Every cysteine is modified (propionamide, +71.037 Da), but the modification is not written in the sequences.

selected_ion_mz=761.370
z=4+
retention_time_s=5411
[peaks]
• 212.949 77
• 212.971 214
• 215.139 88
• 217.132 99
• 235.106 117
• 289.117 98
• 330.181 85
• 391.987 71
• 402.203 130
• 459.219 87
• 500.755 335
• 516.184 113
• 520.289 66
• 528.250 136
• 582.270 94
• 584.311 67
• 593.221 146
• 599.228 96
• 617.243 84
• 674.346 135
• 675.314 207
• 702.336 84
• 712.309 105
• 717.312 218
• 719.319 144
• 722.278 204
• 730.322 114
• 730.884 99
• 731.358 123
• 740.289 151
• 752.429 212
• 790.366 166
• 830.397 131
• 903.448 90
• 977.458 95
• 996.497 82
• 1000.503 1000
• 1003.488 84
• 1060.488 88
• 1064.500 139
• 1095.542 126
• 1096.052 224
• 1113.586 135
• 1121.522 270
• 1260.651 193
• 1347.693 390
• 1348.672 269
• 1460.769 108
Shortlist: {"M[Oxidation]TENTFIPTSDDTLISFLPLAHMFER": "99%"}
Modified residues: oxidation on M1
Elemental formula: C136H208N32O43S2
Share of listed intensity explained: 54%
Protein match: Long-chain-fatty-acid--CoA ligase (ACSL1, A0AAA9TPD6)
Residues: 374-399
Fragment ions: 582.27: y4, 719.32: y5, 790.37: y6, 903.45: y7, 1000.50: y8, 500.76: y8++, 1113.59: y9, 1260.65: y10, 1347.69: y11, 674.35: y11++, 1460.77: y12, 730.88: y12++, 996.50: y17++, 1095.54: y19++, 593.22: b5, 740.29: b6, 722.28: b6-H2O, 215.14: internal TL, 235.11: internal SF, 617.24: internal PTSDDT, 1096.05: y19++ isotope

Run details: The sample comes from Bos taurus. The study asks why Holstein dairy cows with high milk urea concentrations have lower renal clearance of urea, uric acid and creatinine. It compares renal clearance and the kidney cortex and medulla proteome of 9 high-milk-urea cows with 9 low-milk-urea cows kept on the same diet. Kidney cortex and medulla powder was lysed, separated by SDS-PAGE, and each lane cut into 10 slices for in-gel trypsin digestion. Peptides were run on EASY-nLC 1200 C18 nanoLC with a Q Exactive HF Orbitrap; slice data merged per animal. Recorded for this sample: strain: German Holstein; material: kidney cortex and medulla; medium: total mixed ration, 15% crude protein. Protease: trypsin. What were the spectra measured on? Q Exactive HF.